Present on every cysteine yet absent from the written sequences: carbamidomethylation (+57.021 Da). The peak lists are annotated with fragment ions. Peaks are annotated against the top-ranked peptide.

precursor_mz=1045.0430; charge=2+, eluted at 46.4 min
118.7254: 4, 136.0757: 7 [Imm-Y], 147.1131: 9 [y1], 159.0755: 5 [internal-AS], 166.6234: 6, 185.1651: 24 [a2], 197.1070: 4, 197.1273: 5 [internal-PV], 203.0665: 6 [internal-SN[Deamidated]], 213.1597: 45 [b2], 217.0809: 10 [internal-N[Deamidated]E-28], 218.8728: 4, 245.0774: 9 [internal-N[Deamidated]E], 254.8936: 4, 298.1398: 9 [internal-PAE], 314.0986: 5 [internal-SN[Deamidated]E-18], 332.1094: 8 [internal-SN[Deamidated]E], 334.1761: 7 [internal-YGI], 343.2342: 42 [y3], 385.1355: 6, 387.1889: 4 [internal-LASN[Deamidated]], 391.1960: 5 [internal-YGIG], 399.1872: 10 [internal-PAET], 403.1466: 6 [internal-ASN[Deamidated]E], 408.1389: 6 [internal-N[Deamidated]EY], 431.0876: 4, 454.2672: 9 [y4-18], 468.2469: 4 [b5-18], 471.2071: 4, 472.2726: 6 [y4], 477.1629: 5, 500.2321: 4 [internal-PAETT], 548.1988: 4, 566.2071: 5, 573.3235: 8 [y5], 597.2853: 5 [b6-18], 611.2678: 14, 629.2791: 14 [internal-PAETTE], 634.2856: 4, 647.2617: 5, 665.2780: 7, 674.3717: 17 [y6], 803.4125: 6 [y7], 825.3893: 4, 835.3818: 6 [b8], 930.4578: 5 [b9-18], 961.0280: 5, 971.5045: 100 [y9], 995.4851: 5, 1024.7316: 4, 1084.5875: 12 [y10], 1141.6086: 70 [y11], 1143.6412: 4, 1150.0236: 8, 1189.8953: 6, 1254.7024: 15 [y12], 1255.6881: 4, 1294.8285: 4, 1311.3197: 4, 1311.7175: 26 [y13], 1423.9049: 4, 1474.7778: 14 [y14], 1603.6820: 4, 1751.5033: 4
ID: VLASN[Deamidated]EYGIGLPAETTEPVK
Confidence: high
PTMs: deamidation on N5
Formula: C93H149N21O33
Monoisotopic mass: 2088.0627 Da
Mass error: +4.2 ppm
Explained intensity: 79%
Bond coverage: 13 of 19
Neutral mass: 2088.071 Da
Order not shown by the fragments: V1-L2, A3-E6, P12-A13, P18-V19

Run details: The sample analysed here came from Homo sapiens. Experimental condition: clinical group: histologically normal; time: adult; material: heart; extract: basic reversed-phase peptide fractionation; method: basic reversed-phase fractionation, LTQ Orbitrap Velos; fraction: 07. Digestion enzyme: trypsin. Dissociation method: HCD.